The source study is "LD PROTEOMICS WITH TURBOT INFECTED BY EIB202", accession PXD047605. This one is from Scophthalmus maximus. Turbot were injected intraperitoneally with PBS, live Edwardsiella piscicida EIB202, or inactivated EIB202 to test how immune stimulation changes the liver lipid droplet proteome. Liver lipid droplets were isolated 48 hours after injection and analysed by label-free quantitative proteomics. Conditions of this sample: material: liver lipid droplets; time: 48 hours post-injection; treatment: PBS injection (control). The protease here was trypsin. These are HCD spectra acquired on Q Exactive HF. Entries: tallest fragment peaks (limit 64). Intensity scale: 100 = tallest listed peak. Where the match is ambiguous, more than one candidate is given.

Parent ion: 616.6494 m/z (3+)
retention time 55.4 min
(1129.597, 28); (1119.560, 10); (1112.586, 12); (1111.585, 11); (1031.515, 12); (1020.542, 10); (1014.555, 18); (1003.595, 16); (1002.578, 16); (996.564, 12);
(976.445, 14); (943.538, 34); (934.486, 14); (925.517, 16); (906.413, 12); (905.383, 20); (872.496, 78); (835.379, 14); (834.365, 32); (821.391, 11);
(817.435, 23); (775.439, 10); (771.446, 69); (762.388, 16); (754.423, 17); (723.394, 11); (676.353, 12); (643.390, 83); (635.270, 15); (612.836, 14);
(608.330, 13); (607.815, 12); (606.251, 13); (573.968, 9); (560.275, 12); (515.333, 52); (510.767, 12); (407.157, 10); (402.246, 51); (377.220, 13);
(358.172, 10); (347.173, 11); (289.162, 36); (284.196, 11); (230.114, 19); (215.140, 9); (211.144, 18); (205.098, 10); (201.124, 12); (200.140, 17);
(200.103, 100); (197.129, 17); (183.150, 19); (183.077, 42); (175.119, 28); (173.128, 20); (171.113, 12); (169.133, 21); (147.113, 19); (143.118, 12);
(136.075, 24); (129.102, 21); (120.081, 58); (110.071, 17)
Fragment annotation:
175.119 y1 +R
289.162 y2 +N
402.246 y3 +L
515.333 y4 +L
643.390 y5 +Q
771.446 y6 +Q
872.496 y7 +T
943.538 y8 +A
1129.597 y10 +DA
200.103 b2 +AQ
347.173 b3 +F
606.251 b6 +GSD
834.365 b8 +LD
976.445 b10 +AA
754.423 y6-NH3
925.517 y8-H2O
996.564 y9-H2O
1111.585 y10-H2O
612.836 y11-H2O²⁺
183.077 b2-NH3
205.098 internal-FG
230.114 internal-TQ
358.172 internal-TQQ
407.157 internal-FGSD
120.081 F immonium
1112.586 y10-H2O 13C
Interpretation: AQFGSDLDAATQQLLNR
Confidence: confident
Modified residues: none
Formula: C78H126N24O28
Theoretical neutral mass: 1846.9173 Da
Precursor mass error: +4.9 ppm
Measured neutral mass: 1846.926 Da
Peptide ends: one end was not made by the enzyme
Order taken from the database: A1-Q2, G4-D6